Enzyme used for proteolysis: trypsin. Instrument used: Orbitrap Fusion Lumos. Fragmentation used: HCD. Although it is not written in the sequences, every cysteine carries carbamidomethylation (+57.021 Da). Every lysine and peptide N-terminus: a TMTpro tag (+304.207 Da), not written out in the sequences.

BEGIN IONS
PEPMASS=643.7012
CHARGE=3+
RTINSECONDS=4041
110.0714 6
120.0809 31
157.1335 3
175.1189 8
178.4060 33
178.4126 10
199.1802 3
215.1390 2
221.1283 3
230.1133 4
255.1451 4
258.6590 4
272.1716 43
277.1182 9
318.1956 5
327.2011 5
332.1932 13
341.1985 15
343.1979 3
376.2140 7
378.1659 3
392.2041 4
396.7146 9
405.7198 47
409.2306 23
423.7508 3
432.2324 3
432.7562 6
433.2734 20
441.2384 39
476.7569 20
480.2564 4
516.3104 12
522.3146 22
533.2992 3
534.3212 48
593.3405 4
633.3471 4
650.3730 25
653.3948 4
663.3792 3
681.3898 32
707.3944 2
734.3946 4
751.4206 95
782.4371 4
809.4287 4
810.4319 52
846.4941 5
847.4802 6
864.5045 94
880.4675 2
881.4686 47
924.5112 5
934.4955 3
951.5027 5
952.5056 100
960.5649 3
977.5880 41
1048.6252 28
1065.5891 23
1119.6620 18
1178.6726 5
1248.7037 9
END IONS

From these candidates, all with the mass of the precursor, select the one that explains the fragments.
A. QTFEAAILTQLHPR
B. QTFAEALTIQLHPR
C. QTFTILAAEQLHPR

Answer: A
Matched b and y ions stand at 21 for A, 16 for B and 10 for C.

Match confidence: very strong
Fragment annotation: 175.12: y1, 272.17: y2, 409.23: y3, 522.31: y4, 650.37: y5, 751.42: y6, 376.21: y6^2+, 864.50: y7, 432.76: y7^2+, 977.59: y8, 1048.63: y9, 1119.66: y10, 1248.70: y11, 433.27: b1, 534.32: b2, 681.39: b3, 810.43: b4, 881.47: b5, 952.51: b6, 1065.59: b7, 1178.67: b8, 255.15: y2-NH3, 392.20: y3-NH3, 633.35: y5-NH3, 734.39: y6-NH3, 846.49: y7-H2O, 847.48: y7-NH3, 423.75: y7-H2O^2+, 960.56: y8-NH3, 516.31: b2-H2O, 663.38: b3-H2O, 934.50: b6-H2O, 653.39: a3, 782.44: a4, 924.51: a6, 215.14: internal-LT, 230.11: internal-TQ, 277.12: internal-FE, 343.20: internal-LTQ, 378.17: internal-TFE, 480.26: internal-TQLH, 110.07: immonium H, 120.08: immonium F